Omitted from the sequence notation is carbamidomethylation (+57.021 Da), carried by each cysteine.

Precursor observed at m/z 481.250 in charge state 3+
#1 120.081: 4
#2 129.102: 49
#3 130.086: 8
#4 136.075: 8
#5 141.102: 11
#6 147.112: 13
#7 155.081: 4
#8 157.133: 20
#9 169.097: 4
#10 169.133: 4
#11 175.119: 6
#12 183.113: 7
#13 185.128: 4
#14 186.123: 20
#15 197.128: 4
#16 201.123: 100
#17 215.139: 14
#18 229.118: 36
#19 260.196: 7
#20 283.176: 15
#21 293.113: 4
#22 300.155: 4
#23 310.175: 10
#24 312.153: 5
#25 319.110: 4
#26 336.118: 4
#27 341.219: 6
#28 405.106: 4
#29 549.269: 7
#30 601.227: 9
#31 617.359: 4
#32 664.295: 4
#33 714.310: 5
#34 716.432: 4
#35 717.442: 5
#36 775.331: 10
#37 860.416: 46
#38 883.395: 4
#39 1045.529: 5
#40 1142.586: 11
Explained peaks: 147.112 (y1), 260.196 (y2), 549.269 (y4), 664.295 (y5), 860.416 (y7), 1045.529 (y9), 1142.586 (y10), 229.118 (b2), 300.155 (b3), 129.102 (y1-H2O), 130.086 (y1-NH3), 201.123 (a2), 141.102 (AP-CO internal), 155.081 (PG internal), 157.133 (LA-CO internal), 169.097 (AP internal), 169.133 (PV-CO internal), 185.128 (LA internal), 186.123 (GK internal), 197.128 (PV internal), 283.176 (PGK internal), 312.153 (PVD internal), 405.106 (DCE internal), 601.227 (PVDCE internal), 714.310 (PVDCEI internal)
Call: DLAPGKPVDCEIK
Chance of being right: 99%
PTMs: only the fixed ones
Formula: C62H104N16O21S
Calculated monoisotopic mass: 1440.7283 Da
Bond coverage: 8 of 12
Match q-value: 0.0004
Source protein: Aconitate hydratase, mitochondrial (LOC118264042, A0A9R0CX38)
Location: 737-749
Precursor neutral mass: 1440.728 Da
Order taken from the database: D1-L2, G5-K6, P7-V8, C10-E11

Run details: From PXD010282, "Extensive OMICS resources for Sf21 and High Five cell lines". The study covers Spodoptera frugiperda and Trichoplusia ni. Conditions of this sample: strain: Sf21; material: cells; extract: tryptic peptides, high pH reversed-phase prefractionated; method: MaxQuant Andromeda peak list, HCD FTMS. The peptides come from proteins digested with trypsin. Charge deconvolution was applied to those fragments whose charge was readable.